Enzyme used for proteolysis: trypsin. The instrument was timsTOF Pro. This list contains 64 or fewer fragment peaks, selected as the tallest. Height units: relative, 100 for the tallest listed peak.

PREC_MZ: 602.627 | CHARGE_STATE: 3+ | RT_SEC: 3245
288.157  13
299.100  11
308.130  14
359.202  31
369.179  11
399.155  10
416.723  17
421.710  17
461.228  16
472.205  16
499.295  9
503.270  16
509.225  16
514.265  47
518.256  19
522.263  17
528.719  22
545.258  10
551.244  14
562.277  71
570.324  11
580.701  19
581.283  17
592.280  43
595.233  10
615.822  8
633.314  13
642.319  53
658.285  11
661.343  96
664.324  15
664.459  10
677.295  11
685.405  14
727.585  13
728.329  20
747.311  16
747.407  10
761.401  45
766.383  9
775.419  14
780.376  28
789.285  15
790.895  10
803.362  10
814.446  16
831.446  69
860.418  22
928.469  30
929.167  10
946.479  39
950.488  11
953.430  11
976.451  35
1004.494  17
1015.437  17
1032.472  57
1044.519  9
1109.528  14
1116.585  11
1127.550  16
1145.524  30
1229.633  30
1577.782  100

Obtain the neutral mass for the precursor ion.
From (m/z − 1.00728) × 3 we get 1804.859 Da.

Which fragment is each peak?
461.23 y4, 562.28 y5 +T, 661.34 y6 +V, 831.45 y8 +GL, 946.48 y9 +D, 1577.78 y14, 514.27 b4, 642.32 b5 +Q, 860.42 b7 +FA, 1032.47 b9 +DG, 545.26 y5-17, 814.45 y8-17, 928.47 y9-18, 780.38 y14-18^2+, 421.71 b7-18^2+, 1015.44 b9-17, 1127.55 b10-18, 664.32 b12-18^2+, 503.27 internal-RQFA

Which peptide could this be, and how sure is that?
DIERQFADGLVTQGEK
Match probability: 0.90

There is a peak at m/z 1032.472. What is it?
mz=1032.472; ion=b9; description=the first 9 residues (DIERQFADG), charge 1+